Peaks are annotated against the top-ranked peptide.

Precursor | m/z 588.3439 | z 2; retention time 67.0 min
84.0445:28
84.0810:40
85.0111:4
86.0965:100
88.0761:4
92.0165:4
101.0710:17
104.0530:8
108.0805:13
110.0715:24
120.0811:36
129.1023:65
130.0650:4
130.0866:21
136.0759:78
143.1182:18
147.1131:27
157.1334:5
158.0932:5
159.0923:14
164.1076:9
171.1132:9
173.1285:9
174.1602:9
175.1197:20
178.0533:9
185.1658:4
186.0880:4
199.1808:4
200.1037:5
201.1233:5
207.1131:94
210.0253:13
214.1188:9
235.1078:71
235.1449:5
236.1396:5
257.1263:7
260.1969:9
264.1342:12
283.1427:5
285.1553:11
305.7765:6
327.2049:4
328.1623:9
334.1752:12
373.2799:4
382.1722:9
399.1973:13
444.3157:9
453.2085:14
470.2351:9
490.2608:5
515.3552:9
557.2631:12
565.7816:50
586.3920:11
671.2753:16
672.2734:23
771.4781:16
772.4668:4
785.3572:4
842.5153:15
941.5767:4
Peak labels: 147.1131 y1 +K, 260.1969 y2 +L, 373.2799 y3 +I, 444.3157 y4 +A, 515.3552 y5 +A, 586.3920 y6 +A, 771.4781 y8 +NA, 842.5153 y9 +A, 941.5767 y10 +V, 235.1078 b2 +AY, 334.1752 b3 +V, 129.1023 y1-H2O, 130.0866 y1-NH3, 207.1131 a2, 143.1182 VA-CO internal, 158.0932 AN-CO internal, 171.1132 VA internal, 186.0880 AN internal, 214.1188 AAA internal, 257.1263 ANA internal, 285.1553 VAN internal, 327.2049 AAAI internal, 328.1623 ANAA internal, 84.0810 immonium K-NH3, 86.0965 immonium L/I, 136.0759 immonium Y
Putative IDs:
1. AYVANAAAAILK, probability 99%
Modifications: none; Molecular formula: C54H90N14O15; Monoisotopic mass: 1174.6710 Da; Precursor error: +1.9 ppm; Intensity explained: 60%; Bond coverage: 9 of 11; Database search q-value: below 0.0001; Observed mass: 1174.673 Da; Order not shown by the fragments: A1-Y2, N5-A6

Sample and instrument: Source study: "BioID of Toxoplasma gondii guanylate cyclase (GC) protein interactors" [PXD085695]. Species of origin: Toxoplasma gondii RH. Sample details: strain: RH; material: tachyzoites (purified from human foreskin fibroblasts); treatment: biotin 160 µM; time: 18 h; medium: D10 medium on human foreskin fibroblasts; extract: streptavidin pull-down of biotinylated proteins, on-bead trypsin digest. Protein cleavage by trypsin. MS used: Q Exactive.